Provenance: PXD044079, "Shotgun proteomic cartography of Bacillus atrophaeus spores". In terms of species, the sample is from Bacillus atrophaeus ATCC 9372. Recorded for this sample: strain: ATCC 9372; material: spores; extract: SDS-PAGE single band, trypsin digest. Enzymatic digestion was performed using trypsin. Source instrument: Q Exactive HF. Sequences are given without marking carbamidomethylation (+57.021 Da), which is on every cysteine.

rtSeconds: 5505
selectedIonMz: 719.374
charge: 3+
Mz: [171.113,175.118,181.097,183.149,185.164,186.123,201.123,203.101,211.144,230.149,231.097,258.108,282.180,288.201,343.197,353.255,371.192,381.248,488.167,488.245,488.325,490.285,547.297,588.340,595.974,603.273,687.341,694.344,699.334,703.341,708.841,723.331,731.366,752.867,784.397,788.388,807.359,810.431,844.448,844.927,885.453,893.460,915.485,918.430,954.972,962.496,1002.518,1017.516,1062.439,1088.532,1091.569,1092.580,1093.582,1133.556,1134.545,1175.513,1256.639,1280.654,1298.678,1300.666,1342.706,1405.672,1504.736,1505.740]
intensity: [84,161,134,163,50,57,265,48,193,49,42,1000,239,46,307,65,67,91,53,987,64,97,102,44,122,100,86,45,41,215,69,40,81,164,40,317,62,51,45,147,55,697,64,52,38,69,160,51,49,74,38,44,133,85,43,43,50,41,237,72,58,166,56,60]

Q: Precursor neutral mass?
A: It comes to 2155.100 Da, via (m/z − 1.00728) × 3.

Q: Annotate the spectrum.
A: y1+ = 175.118, y4+ = 488.245, y5+ = 603.273, y6+ = 731.366, y7+ = 844.448, y8+ = 915.485, y9+ = 1002.518, y10+ = 1133.556, y13+ = 1405.672, y13++ = 703.341, y14+ = 1504.736, y14++ = 752.867, y15++ = 788.388, y16++ = 844.927, y17++ = 893.460, b3+ = 258.108, b4+ = 371.192, a4+ = 343.197, int(AV) = 171.113, int(IP-CO) = 183.149, int(IP) = 211.144, int(PLA) = 282.180, int(PLAV) = 381.248, y14+ isotope = 1505.740

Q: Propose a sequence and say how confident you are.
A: AADIPLAVGSQMSALKDPSER
Confidence: 99%

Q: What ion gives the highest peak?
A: m/z 258.108 is labelled b3+, which refers to the first 3 residues (AAD), charge 1+.

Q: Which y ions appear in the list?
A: y1, y4, y5, y6, y7, y8, y9, y10, y13, y14, y15, y16 and y17.

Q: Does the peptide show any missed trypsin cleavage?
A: The peptide has 1, after K16.

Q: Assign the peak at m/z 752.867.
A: Ion y14++ is the peak at m/z 752.867: the last 14 residues (VGSQMSALKDPSER), charge 2+.